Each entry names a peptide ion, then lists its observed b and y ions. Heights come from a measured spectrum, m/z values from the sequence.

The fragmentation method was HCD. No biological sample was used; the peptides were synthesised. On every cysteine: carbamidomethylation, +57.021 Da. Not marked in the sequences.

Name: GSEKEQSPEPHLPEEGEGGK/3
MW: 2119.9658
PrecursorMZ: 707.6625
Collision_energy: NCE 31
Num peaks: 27
145.0608 50 b2
147.1128 140 y1
204.1343 90 y2
261.1557 150 y3
401.6825 60 y8++
447.2198 80 y5
526.7540 50 y10++
531.2409 100 b5
575.2804 300 y11++
576.2624 120 y6
603.7729 360 b11++
659.2995 70 b6
660.3149 120 b12++
688.3281 120 y13++
731.8441 90 y14++
746.3315 110 b7
795.8734 60 y15++
802.3577 999 y8
843.3843 50 b8
860.3947 110 y16++
866.3947 50 b16++
915.4418 260 y9
924.4421 100 y17++
972.4269 220 b9
1052.5007 60 y10
1149.5535 90 y11
1375.6488 70 y13

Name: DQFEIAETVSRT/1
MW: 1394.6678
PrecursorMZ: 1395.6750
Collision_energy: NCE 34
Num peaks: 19
244.0928 360 b2
276.1666 80 y2
363.1987 120 y3
391.1612 280 b3
462.2671 160 y4
520.2038 639 b4
563.3148 609 y5
633.2878 270 b5
692.3574 60 y6
704.3250 200 b6
763.3945 100 y7
833.3676 110 b7
876.4785 430 y8
934.4153 60 b8
1005.5211 50 y9
1033.4836 30 b9
1152.5895 70 y10
1276.6168 200 b11
1280.6481 999 y11

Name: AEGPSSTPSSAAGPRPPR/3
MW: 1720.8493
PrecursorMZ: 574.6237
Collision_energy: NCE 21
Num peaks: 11
201.0870 239 b2
258.1085 87 b3
442.1932 43 b5
529.2253 65 b6
546.7991 912 y11++
597.3229 521 y12++
630.2729 87 b7
640.8389 369 y13++
684.3549 196 y14++
732.8813 261 y15++
761.3920 999 y16++

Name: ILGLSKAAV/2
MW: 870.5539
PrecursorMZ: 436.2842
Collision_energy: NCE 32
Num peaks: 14
118.0863 100 y1
189.1234 40 y2
227.1754 500 b2
260.1605 10 y3
284.1969 230 b3
294.6894 10 y6++
379.7422 30 y8++
388.2554 290 y4
475.2875 460 y5
588.3715 100 y6
645.3930 999 y7
683.4450 30 b7
754.4822 10 b8
758.4771 300 y8

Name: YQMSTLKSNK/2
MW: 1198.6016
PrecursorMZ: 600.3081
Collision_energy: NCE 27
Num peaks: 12
147.1128 62 y1
292.1292 812 b2
348.1878 94 y3
423.1697 62 b3
454.7471 62 y8++
476.2827 94 y4
518.7764 156 y9++
589.3668 62 y5
690.4145 94 y6
777.4465 375 y7
908.4870 999 y8
1053.5034 31 b9

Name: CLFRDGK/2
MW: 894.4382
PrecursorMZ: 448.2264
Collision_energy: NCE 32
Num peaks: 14
147.1128 80 y1
204.1343 330 y2
274.1220 110 b2
311.6690 20 y5++
319.1612 50 y3
368.2110 50 y6++
375.1736 30 b6++
421.1904 20 b3
475.2623 120 y4
577.2915 40 b4
622.3307 999 y5
692.3185 400 b5
735.4148 250 y6
749.3399 90 b6

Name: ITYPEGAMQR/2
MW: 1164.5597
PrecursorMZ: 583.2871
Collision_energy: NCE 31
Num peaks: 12
175.1190 40 y1
215.1390 140 b2
303.1775 30 y2
394.6896 569 y7++
434.2180 30 y3
476.2213 270 y8++
505.2551 20 y4
562.2766 200 y5
691.3192 170 y6
788.3719 999 y7
951.4353 260 y8
1052.4829 100 y9

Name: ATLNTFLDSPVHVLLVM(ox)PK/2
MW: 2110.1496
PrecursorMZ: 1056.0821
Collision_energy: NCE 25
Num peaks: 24
244.1656 833 y2
391.2010 833 y3
490.2694 166 y4
501.2667 333 b5
603.3535 333 y5
648.3351 333 b6
716.4375 166 y6
805.9524 333 y14++
856.4762 333 y15++
876.4462 333 b8
913.4977 500 y16++
952.5648 166 y8
970.0397 333 y17++
1148.6860 833 y10
1235.7180 833 y11
1350.7450 999 y12
1395.7267 333 b13
1463.8291 833 y13
1508.8108 166 b14
1610.8975 333 y14
1621.8948 166 b15
1711.9452 166 y15
1720.9633 500 b16
1867.9987 333 b17

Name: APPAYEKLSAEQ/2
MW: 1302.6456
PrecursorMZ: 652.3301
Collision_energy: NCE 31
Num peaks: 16
147.0764 260 y1
169.0972 749 b2
266.1499 120 b3
276.1190 50 y2
337.1870 90 b4
500.2504 30 b5
568.2852 250 y10++
616.8115 999 y11++
629.2930 30 b6
675.3672 110 y6
804.4098 100 y7
957.5040 70 b9
967.4731 170 y8
1038.5103 120 y9
1135.5630 929 y10
1157.5837 50 b11

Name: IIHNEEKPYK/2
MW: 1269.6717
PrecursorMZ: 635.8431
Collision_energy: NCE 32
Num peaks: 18
147.1128 80 y1
227.1754 50 b2
310.1761 50 y2
364.2343 210 b3
407.2289 180 y3
478.2773 20 b4
522.7591 999 y8++
535.3239 60 y4
562.7904 30 b9++
579.3011 180 y9++
607.3198 40 b5
664.3665 40 y5
736.3624 50 b6
793.4091 80 y6
864.4574 40 b7
907.4520 250 y7
1044.5109 210 y8
1124.5735 30 b9

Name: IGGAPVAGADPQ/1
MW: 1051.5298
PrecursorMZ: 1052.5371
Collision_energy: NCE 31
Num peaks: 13
147.0764 60 y1
228.1343 40 b3
244.1292 999 y2
299.1714 160 b4
359.1561 170 y3
396.2242 300 b5
495.2926 320 b6
558.2518 280 y6
566.3297 330 b7
623.3511 140 b8
694.3882 150 b9
754.3730 410 y8
809.4152 509 b10

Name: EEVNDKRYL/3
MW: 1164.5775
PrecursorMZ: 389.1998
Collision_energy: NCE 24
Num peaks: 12
132.1019 20 y1
290.1843 40 y4++
295.1652 10 y2
347.6978 150 y5++
404.7192 999 y6++
451.2664 60 y3
454.2534 989 y7++
517.7487 20 b8++
518.7747 140 y8++
579.3613 50 y4
694.3882 50 y5
808.4312 20 y6

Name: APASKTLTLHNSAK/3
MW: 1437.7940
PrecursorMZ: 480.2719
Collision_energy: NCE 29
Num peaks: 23
147.1128 216 y1
169.0972 297 b2
218.1499 27 y2
240.1343 108 b3
278.6455 135 y5++
305.1819 54 y3
327.1663 27 b4
335.1876 27 y6++
385.7114 81 y7++
419.2249 162 y4
492.7773 54 y9++
556.2838 351 y5
556.8248 135 y10++
567.8170 54 b11++
600.3408 432 y11++
611.3329 243 b12++
635.8593 999 y12++
646.8515 27 b13++
669.3679 162 y6
684.3857 486 y13++
770.4155 189 y7
883.4996 108 y8
984.5472 189 y9

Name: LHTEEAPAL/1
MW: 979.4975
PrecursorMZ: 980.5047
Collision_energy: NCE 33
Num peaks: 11
203.1390 20 y2
251.1503 999 b2
300.1918 310 y3
352.1979 340 b3
371.2289 50 y4
481.2405 170 b4
610.2831 330 b5
681.3203 370 b6
778.3730 20 b7
849.4101 60 b8
867.4207 40 y8